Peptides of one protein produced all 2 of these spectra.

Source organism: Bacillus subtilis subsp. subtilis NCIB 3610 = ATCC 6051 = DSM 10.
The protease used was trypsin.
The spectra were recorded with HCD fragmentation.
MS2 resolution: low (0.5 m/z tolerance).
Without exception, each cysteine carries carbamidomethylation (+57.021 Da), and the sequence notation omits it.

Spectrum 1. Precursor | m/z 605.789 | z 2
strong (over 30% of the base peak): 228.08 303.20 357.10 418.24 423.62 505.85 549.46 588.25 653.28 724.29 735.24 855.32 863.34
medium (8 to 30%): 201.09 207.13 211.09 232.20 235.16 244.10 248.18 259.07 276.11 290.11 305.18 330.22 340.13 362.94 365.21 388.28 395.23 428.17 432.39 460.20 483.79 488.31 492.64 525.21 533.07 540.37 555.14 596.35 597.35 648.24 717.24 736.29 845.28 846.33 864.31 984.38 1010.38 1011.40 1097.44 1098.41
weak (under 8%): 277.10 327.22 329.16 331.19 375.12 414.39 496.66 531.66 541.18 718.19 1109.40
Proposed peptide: ISFQSDDDRK (confident)
Fragment matches:
y_6	735.24
y_9 2+	549.46
y_8 2+	505.85
y_3	418.24
y_7	863.34
y_2	303.20
y_8	1010.38
y_9	1097.44
y_9 13C	1098.41
y_7-NH3	846.33
y_6 13C	736.29
b_2	201.09
b_3-H2O	330.22
y_5	648.24
y_7 2+	432.39
y_8 13C	1011.40
y_7 13C	864.31
y_6-H2O	717.24
y_8-H2O 2+	496.66

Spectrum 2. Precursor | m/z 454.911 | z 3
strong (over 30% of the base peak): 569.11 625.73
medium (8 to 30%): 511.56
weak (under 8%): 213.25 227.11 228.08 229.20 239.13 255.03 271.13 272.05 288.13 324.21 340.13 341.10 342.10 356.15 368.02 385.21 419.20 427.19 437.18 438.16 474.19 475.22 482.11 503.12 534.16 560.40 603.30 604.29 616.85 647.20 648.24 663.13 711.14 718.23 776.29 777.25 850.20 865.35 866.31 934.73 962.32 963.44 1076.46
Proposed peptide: ILDRFDEWIR (confident)
Fragment matches:
y_9 2+	625.73
y_8 2+	569.11
y_7 2+	511.56
b_2	227.11
y_4	603.30
y_3	474.19
b_3	342.10
y_2	288.13
y_6	865.35
y_3 13C	475.22

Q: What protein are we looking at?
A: Prephenate dehydrogenase (tyrA, P20692).

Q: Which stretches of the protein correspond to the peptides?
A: ILDRFDEWIR (247-256), ISFQSDDDRK (344-353).

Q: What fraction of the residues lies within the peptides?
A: In residues: 20 of 371, or 5%.